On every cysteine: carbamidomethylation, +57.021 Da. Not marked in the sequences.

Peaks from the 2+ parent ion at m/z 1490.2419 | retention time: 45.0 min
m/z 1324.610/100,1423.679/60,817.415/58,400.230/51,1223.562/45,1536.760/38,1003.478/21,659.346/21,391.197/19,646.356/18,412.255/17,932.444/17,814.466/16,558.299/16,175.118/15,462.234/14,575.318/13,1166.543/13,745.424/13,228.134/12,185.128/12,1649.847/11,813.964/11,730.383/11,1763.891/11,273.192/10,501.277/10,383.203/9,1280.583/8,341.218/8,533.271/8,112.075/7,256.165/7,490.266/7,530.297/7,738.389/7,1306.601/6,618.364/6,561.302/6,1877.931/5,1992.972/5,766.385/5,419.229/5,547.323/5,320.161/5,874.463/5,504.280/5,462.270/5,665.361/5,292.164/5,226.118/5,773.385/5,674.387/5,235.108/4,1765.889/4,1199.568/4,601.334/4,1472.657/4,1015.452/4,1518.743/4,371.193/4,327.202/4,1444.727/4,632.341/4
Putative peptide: ALAK(fo)YAVENNNNLLVTGYADSATGTPQR
Est. probability: 0.90
Other possibilities: none found
PTMs: formylation on K4
Molecular formula: C128H203N37O45
Theoretical neutral mass: 2978.4734 Da
Mass error: -1.4 ppm
Backbone bonds with an ion: 24 of 27
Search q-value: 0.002
Taxon: Prevotella intermedia
Observed mass: 2978.469 Da
Stretches of unproven order: A1-L2, P26-Q27
Annotated peaks: 175.118 -> y1, 185.128 -> b2, 226.118 -> int PQ, 228.134 -> int AK(fo), 235.108 -> int YA, 256.165 -> b3, 292.164 -> int K(fo)Y-CO, 320.161 -> int K(fo)Y, 341.218 -> int LAK(fo), 383.203 -> y3-NH3, 391.197 -> int AK(fo)Y, 400.230 -> y3, 412.255 -> b4, 462.234 -> int AK(fo)YA, 490.266 -> int K(fo)YAV, 501.277 -> y4, 504.280 -> int LAK(fo)Y, 547.323 -> a5, 558.299 -> y5, 575.318 -> b5, 618.364 -> a6, 646.356 -> b6, 659.346 -> y6, 730.383 -> y7, 745.424 -> b7, 817.415 -> y8, 874.463 -> b8, 932.444 -> y9, 1003.478 -> y10, 1166.543 -> y11, 1199.568 -> b11-NH3, 1223.562 -> y12, 1306.601 -> y13-H2O, 1324.610 -> y13, 1423.679 -> y14, 1518.743 -> y15-H2O, 1536.760 -> y15, 1649.847 -> y16, 1763.891 -> y17, 1877.931 -> y18

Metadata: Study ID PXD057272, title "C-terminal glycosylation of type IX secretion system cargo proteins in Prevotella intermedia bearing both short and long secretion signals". This sample is of Prevotella intermedia ATCC 25611 = DSM 20706 origin. Experimental condition: strain: ATCC 25611; medium: brain-heart infusion and tryptic soy broth with hemin, vitamin K and cysteine; time: 24 h growth. The sample was digested using trypsin. Analysis was carried out on Orbitrap Fusion Lumos.